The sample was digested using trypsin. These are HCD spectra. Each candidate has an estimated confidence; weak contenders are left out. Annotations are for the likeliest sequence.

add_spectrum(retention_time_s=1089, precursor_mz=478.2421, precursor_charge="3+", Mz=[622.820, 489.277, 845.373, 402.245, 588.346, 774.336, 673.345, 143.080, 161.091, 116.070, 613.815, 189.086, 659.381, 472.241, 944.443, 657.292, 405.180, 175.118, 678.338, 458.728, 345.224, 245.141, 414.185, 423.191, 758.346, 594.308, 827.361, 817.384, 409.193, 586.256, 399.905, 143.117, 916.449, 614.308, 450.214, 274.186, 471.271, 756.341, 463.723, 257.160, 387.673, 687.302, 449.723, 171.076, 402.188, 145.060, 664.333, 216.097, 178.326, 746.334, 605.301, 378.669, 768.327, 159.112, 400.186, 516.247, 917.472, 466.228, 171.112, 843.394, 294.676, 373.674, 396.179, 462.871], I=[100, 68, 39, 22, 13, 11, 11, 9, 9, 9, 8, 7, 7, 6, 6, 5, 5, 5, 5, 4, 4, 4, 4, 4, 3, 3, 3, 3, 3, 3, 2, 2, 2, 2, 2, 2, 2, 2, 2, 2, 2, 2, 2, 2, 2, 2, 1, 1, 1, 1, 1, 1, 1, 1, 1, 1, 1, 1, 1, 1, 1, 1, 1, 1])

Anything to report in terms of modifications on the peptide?
None.

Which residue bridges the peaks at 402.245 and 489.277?
Subtraction gives 87.032, which matches the residue mass of serine (S) (87.032).

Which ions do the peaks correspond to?
y1 +R = 175.118, y2 +V = 274.186, y3 +A = 345.224, y4 +G = 402.245, y5 +S = 489.277, y5++ = 245.141, y6 +V = 588.346, y6++ = 294.676, y7 +A = 659.381, y9 +EE = 917.472, y11++ +NR = 594.308, y12++ +G = 622.820, y13++ +T = 673.345, b2 +ST = 189.086, b5 +GNR = 516.247, b7 +EE = 774.336, b7++ = 387.673, b8 +A = 845.373, b8++ = 423.191, b9 +V = 944.443, y2-NH3 = 257.160, y5-H2O = 471.271, y12-H2O++ = 613.815, y12-NH3++ = 614.308, y13-H2O++ = 664.333, b2-H2O = 171.076, b7-H2O++ = 378.669, b8-H2O = 827.361, b8-H2O++ = 414.185, b9-H2O++ = 463.723, a2 = 161.091, a8 = 817.384, a9 = 916.449, p-H2O+++ = 472.241, int. AV-CO = 143.117, int. SG = 145.060, int. AV = 171.112, int. SGA = 216.097

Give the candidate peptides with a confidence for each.
- STGNREEAVSGAVR: very high

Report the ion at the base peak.
At m/z 622.820: y12++, corresponding to the last 12 residues (GNREEAVSGAVR), charge 2+.

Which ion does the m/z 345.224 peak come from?
Assignment for m/z 345.224: y3, i.e. the last 3 residues (AVR), charge 1+.

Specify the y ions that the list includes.
y1, y2, y3, y4, y5, y6, y7, y9, y11, y12 and y13.

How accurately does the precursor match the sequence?
Referenced to the computed m/z of 478.2428, the error is -1.5 ppm.